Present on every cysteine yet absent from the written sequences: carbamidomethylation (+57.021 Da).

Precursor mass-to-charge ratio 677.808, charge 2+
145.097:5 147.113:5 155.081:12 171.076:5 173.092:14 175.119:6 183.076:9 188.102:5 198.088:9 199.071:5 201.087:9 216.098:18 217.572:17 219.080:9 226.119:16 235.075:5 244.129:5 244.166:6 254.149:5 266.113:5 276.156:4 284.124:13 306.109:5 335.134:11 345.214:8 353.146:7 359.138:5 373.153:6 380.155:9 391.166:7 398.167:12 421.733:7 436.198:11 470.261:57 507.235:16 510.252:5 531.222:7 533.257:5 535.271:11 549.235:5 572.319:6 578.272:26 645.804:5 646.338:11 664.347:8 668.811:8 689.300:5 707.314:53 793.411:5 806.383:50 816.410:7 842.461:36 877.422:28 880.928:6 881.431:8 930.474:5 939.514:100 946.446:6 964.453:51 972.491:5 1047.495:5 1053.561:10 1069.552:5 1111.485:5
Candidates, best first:
#1 ATAM[+15.9949]SAVEAATCR [secure]
Modified residues: oxidation on M4
Chemical formula: C52H91N17O21S2
Matched intensity: 45%
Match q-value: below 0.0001
Observed mass: 1353.601 Da
Peak assignments: 145.097 a2, 155.081 b2-H2O, 173.092 b2, 175.119 y1, 183.076 internal EA-H2O, 201.087 internal EA, 219.080 internal AM[+15.9949], 226.119 b3-H2O, 235.075 internal M[+15.9949]S, 244.129 b3, 306.109 internal AM[+15.9949]S, 373.153 b4-H2O, 391.166 b4, 436.198 y3, 507.235 y4, 531.222 b6-H2O, 549.235 b6, 578.272 y5, 689.300 y6-H2O, 707.314 y6, 806.383 y7, 877.422 y8, 946.446 y9-H2O, 964.453 y9, 1047.495 y10-CH4SO, 1111.485 y10

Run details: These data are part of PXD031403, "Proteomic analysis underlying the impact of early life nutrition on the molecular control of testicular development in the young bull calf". Taxon: Bos taurus. Sample details: material: testes parenchyma. Protease: trypsin. Mass spectrometer Q Exactive, fragmentation HCD.